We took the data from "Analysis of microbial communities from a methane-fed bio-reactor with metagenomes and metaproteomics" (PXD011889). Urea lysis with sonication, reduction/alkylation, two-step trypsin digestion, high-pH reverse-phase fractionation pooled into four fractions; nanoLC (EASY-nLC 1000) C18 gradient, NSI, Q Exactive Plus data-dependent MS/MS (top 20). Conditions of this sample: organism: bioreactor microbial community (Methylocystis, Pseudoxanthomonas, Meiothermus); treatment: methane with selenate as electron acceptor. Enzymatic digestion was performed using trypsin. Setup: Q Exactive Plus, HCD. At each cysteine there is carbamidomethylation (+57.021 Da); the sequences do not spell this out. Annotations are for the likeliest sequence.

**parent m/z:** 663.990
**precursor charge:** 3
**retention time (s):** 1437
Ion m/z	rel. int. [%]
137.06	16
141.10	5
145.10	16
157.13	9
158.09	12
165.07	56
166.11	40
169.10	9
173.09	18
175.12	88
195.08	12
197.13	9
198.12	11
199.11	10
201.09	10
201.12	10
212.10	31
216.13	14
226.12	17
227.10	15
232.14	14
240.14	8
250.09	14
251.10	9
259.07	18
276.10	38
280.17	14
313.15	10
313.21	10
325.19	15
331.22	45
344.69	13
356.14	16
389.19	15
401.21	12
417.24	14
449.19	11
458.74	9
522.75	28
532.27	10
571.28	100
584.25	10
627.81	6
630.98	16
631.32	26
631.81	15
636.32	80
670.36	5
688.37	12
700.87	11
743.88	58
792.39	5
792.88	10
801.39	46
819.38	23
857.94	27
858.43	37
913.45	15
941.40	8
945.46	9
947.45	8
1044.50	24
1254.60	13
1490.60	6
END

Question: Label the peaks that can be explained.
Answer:
175.12 → y1 +R
331.22 → y2 +R
166.11 → y2²⁺
280.17 → y4²⁺ +LD
688.37 → y5 +E
344.69 → y5²⁺
458.74 → y7²⁺ +LD
636.32 → y10²⁺ +PEE
743.88 → y12²⁺ +SK
801.39 → y13²⁺ +D
857.94 → y14²⁺ +I
276.10 → b2 +M[Oxidation]Q
389.19 → b3 +I
158.09 → y1-NH3
313.21 → y2-H2O
670.36 → y5-H2O
1254.60 → y10-NH3
627.81 → y10-NH3²⁺
792.39 → y13-H2O²⁺
792.88 → y13-NH3²⁺
913.45 → y15-NH3²⁺
212.10 → b2-CH4SO
259.07 → b2-NH3
325.19 → b3-CH4SO
198.12 → int(SK-H2O)
199.11 → int(PE-CO)
216.13 → int(SK)
227.10 → int(PE)
356.14 → int(PEE)
584.25 → int(PEELD)
858.43 → y14²⁺ isotope

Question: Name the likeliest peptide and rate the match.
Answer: M[Oxidation]QIDSKPEELDELDRR
Reliability: almost certain

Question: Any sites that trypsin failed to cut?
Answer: The enzyme failed to cut after R15, giving a count of 1.

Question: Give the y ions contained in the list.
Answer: y1, y2, y4, y5, y7, y10, y12, y13 and y14.

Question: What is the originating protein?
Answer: Chaperone protein ClpB (clpB, A0A9W6GSE5, Methylocystis echinoides), residues 405 to 420; the same sequence is also encoded elsewhere (other genes: 1).